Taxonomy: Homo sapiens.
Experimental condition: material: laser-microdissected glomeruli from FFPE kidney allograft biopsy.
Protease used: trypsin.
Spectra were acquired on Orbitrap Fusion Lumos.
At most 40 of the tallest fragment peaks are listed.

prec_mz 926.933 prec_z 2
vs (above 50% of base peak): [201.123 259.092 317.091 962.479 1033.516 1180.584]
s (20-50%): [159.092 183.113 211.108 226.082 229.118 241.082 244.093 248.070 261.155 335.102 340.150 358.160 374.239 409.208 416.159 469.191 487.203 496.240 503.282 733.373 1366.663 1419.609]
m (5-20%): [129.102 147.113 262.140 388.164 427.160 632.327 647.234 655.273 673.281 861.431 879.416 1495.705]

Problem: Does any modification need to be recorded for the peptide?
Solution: Affirmative: deamidation on Q4.

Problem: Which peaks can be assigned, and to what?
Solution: 147.113 -> y1, 261.155 -> y2, 374.239 -> y3, 503.282 -> y4, 632.327 -> y5, 733.373 -> y6, 861.431 -> y7, 962.479 -> y8, 1033.516 -> y9, 1180.584 -> y10, 1366.663 -> y11, 1495.705 -> y12, 229.118 -> b2, 358.160 -> b3, 487.203 -> b4, 673.281 -> b5, 129.102 -> y1-18, 211.108 -> b2-18, 340.150 -> b3-18, 469.191 -> b4-18, 655.273 -> b5-18, 201.123 -> a2, 241.082 -> internal EQ[+0.9840]-18, 259.092 -> internal EQ[+0.9840], 159.092 -> imm. W

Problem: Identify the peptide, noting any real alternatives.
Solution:
  EVEQ[+0.9840]WFATQTEELNK, confident, 99%

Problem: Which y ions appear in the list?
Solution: y1, y2, y3, y4, y5, y6, y7, y8, y9, y10, y11 and y12.

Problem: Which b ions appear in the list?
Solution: b2, b3, b4 and b5.

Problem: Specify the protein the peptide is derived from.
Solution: Keratin, type I cuticular Ha4 (KRT34, O76011), residues 242 to 256; number of other genes with the same peptide: 2.